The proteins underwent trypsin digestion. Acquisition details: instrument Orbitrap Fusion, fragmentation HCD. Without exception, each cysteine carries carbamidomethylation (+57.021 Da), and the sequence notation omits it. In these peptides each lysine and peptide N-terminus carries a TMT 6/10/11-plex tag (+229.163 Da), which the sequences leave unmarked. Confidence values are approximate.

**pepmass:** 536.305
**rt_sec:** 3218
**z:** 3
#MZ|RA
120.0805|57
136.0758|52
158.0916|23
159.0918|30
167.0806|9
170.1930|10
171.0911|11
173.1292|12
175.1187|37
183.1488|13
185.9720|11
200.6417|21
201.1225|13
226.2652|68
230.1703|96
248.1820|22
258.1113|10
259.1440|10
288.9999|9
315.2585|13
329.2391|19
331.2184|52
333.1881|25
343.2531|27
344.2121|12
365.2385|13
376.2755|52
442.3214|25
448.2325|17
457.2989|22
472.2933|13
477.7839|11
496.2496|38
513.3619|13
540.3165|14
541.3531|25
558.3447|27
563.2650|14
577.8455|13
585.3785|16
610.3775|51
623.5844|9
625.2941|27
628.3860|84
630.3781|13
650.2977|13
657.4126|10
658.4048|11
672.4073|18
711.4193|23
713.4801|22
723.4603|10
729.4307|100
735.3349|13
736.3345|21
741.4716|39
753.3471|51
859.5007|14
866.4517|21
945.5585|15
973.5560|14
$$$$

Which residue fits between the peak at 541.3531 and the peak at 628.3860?
The two peaks differ by 87.0329; this matches serine (S), residue mass 87.0320.

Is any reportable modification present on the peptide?
Negative.

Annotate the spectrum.
175.1187 = y1 +R; 333.1881 = y3 +GT; 496.2496 = y4 +Y; 625.2941 = y5 +E; 753.3471 = y6 +Q; 331.2184 = b1 +T; 541.3531 = b3 +PI; 628.3860 = b4 +S; 741.4716 = b5 +L; 158.0916 = y1-NH3; 259.1440 = y2-NH3; 735.3349 = y6-H2O; 736.3345 = y6-NH3; 610.3775 = b4-H2O; 723.4603 = b5-H2O; 513.3619 = a3; 713.4801 = a5; 136.0758 = immonium Y; 230.1703 = tag ion

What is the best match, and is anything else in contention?
TPISLLQEYGTR
Certainty: secure, 99%
Could also be: n/a

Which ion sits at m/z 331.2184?
The peak at m/z 331.2184 belongs to b1, i.e. the first residue (T), charge 1+.